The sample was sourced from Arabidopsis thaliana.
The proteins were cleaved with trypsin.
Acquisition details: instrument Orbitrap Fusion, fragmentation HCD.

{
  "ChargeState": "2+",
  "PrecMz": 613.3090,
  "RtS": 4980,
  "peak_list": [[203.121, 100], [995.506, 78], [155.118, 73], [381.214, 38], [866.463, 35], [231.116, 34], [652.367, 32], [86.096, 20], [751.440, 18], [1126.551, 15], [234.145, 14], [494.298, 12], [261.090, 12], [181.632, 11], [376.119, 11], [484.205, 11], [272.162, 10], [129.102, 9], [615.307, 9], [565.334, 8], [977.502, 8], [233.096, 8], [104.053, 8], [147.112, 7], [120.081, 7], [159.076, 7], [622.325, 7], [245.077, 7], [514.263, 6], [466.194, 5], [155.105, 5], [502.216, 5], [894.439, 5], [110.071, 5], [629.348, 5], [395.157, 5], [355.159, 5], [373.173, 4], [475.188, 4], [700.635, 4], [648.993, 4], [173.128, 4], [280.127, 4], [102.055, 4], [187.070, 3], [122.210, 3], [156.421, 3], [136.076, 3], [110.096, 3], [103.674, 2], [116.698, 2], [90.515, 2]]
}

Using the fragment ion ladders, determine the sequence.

A precursor at m/z 613.3090 with charge 2+ means a neutral mass of 1224.603 Da.

y series | from C-terminus | start H2O + H+ (19.018):
y1 147.112: +128.094 = K
y2 234.145: +87.033 = S
y3 381.214: +147.069 = F
y4 494.298: +113.084 = L/I
y5 565.334: +71.036 = A
y6 652.367: +87.033 = S
y7 751.440: +99.073 = V
y8 866.463: +115.023 = D
y9 995.506: +129.043 = E
y10 1126.551: +131.045 = M
Subtracting the last y ion from MH+: 99.06 = V

Here is the b series, read from the N-terminus and starting from a proton (1.007):
b2 231.116: +230.109 = a gap consistent with E + T, or M + V
b4 475.188: +244.072 = a gap consistent with D + E, or M(+15.99) + P

VMEDVSAIFSK, calculated mass 1224.606 Da, is the peptide that was matched. The mass differences alone cannot distinguish L from I.

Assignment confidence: 99%
Assignments: a2 = 203.121; y9 = 995.506; y3 = 381.214; y8 = 866.463; b2 = 231.116; y6 = 652.367; Imm-L/I = 86.096; y7 = 751.440; y10 = 1126.551; y2 = 234.145; y4 = 494.298; ME internal = 261.090; MED internal = 376.119; SAI internal = 272.162; y1-H2O = 129.102; y5 = 565.334; y9-H2O = 977.502; ME-CO internal = 233.096; Imm-M = 104.053; y1 = 147.112; Imm-F = 120.081; SA internal = 159.076; ED internal = 245.077; DVSA internal = 373.173; b4 = 475.188; Imm-E = 102.055